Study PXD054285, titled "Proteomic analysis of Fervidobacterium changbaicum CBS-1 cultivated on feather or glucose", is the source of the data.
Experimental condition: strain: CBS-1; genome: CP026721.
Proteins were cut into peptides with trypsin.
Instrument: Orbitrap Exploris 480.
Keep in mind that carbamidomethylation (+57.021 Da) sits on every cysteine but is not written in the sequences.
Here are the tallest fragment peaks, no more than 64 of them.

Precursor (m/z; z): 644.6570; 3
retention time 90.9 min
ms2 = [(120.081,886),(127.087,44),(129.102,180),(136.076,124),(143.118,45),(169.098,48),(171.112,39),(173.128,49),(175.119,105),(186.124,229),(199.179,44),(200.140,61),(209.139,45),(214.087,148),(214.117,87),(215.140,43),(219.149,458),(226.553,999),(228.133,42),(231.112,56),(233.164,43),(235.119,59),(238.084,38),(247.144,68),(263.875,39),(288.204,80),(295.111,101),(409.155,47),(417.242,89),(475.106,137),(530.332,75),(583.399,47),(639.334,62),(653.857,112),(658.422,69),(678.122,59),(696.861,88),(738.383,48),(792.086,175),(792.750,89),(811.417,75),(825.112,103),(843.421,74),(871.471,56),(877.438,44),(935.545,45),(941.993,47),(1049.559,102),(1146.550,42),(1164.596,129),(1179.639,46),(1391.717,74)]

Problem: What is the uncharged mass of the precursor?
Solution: Evaluating 3 × (m/z − 1.00728) gives 1930.949 Da.

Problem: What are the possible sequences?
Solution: FVFM(+15.99)NLDDFEKIEIR (confidence 0.99)

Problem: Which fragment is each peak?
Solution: 175.119 -> y_1 | 288.204 -> y_2 | 417.242 -> y_3 | 530.332 -> y_4 | 658.422 -> y_5 | 1049.559 -> y_8 | 1164.596 -> y_9 | 639.334 -> y_10 2+ | 1391.717 -> y_11 | 843.421 -> y_13 2+ | 247.144 -> b_2 | 811.417 -> y_13-CH4SO 2+ | 219.149 -> a_2 | 409.155 -> internal-FM(+15.99)N | 120.081 -> immonium F